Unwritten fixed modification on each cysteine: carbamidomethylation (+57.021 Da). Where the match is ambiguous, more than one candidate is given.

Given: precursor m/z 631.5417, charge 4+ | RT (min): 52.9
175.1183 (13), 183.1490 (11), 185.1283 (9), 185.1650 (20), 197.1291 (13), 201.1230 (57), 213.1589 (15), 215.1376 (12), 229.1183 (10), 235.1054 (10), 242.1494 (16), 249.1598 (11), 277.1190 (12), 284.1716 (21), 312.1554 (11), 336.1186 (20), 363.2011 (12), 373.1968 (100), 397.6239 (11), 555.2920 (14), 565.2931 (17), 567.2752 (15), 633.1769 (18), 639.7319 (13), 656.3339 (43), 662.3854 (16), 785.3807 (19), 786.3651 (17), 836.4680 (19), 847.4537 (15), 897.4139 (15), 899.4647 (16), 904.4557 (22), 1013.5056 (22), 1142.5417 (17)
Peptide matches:
#1 VLAEDEELYGDFEDLETGDVHK	fairly confident, 90%
Precursor error: +1.6 ppm
Explained intensity: 31%
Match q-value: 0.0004
From protein: Ribosome biogenesis protein BMS1 homolog (BMS1, Q14692)
Position in protein: 772-793
Taxon: Homo sapiens
Precursor neutral mass: 2522.138 Da
Peak annotations: 656.3339 [y6+]; 1013.5056 [y9+]; 284.1716 [y2+]; 185.1650 [a2+]; 336.1186 [YGD internal]; 785.3807 [y7+]; 1142.5417 [y10+]; 786.3651 [b7+]; 213.1589 [b2+]; 555.2920 [y5+]

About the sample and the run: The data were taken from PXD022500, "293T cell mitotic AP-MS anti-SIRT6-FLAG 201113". The analysed material came from Homo sapiens. Conditions of this sample: strain: HEK293T; material: cells; treatment: paclitaxel (mitotic arrest); time: mitosis; medium: DMEM with 10% fetal bovine serum; extract: anti-FLAG immunoprecipitation, in-gel digest. enzyme=trypsin. For these measurements the instrument was Q Exactive HF and fragmentation was done by HCD.